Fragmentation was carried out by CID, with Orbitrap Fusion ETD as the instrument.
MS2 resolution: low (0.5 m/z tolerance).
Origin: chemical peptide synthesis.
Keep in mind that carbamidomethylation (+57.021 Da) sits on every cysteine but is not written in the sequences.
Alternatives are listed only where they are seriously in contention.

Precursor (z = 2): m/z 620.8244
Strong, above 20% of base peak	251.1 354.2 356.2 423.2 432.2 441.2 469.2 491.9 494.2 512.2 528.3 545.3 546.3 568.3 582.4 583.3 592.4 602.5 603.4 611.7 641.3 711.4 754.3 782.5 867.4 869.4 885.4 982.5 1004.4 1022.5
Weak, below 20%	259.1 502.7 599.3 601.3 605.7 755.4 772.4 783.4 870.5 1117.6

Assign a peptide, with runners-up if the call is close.
EELSAELLHLS
Reliability: near certain, 99%

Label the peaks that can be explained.
259.1 (b2), 354.2 (b3-H2O), 356.2 (y3), 441.2 (b4-H2O), 469.2 (y4), 491.9 (y9++), 512.2 (b5-H2O), 568.3 (b10++), 582.4 (y5), 583.3 (y5 isotope), 611.7 (precursor-H2O++), 641.3 (b6-H2O), 711.4 (y6), 754.3 (b7-H2O), 755.4 (b7-H2O isotope), 772.4 (b7), 782.5 (y7), 783.4 (y7 isotope), 867.4 (b8-H2O), 869.4 (y8), 870.5 (y8 isotope), 885.4 (b8), 982.5 (y9), 1022.5 (b9), 1117.6 (b10-H2O)